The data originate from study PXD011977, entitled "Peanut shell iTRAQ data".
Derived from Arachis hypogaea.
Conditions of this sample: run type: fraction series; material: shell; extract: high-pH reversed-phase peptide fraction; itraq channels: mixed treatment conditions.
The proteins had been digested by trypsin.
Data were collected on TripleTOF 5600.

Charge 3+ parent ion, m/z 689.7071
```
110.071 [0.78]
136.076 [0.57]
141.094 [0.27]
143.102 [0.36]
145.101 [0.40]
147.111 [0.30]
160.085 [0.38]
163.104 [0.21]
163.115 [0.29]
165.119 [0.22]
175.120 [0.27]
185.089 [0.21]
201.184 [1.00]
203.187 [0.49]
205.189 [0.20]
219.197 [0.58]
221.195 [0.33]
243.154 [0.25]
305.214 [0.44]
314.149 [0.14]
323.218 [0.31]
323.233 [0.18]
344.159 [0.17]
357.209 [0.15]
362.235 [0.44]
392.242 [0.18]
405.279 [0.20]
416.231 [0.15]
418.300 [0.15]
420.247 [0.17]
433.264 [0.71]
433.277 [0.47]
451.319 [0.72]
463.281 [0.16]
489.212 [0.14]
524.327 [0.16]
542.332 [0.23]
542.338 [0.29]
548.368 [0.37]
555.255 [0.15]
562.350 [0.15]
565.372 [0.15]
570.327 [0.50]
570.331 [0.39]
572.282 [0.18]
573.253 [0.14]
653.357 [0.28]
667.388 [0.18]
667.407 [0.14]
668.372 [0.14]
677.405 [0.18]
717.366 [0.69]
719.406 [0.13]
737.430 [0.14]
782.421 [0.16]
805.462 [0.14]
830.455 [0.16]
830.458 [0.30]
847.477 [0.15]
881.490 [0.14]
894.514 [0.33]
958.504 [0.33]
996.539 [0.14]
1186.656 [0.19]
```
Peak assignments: 451.319 y1; 667.388 y3; 782.421 y4; 881.490 y5; 362.235 b1; 570.331 b3; 717.366 b4; 830.455 b5; 958.504 b6; 562.350 y2-H2O; 894.514 b6-CH4SO; 405.279 a2; 542.338 a3; 668.372 precursor-CH4SO+++; 110.071 immonium H; 305.214 tag ion
Call: (itraq8)-GAHM(ox)LQIDVDSEK(itraq8)
ID confidence: 0.99
Other candidates: -
Mods: an iTRAQ 8-plex tag on the N-terminus, oxidation on M4 and an iTRAQ 8-plex tag on K13 | Monoisotopic mass: 2066.0928 Da | Precursor error: +3.2 ppm | Explained intensity: 30% | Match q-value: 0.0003 | Order not fixed by the main ion series: A2-H3, I7-D8, S11-E12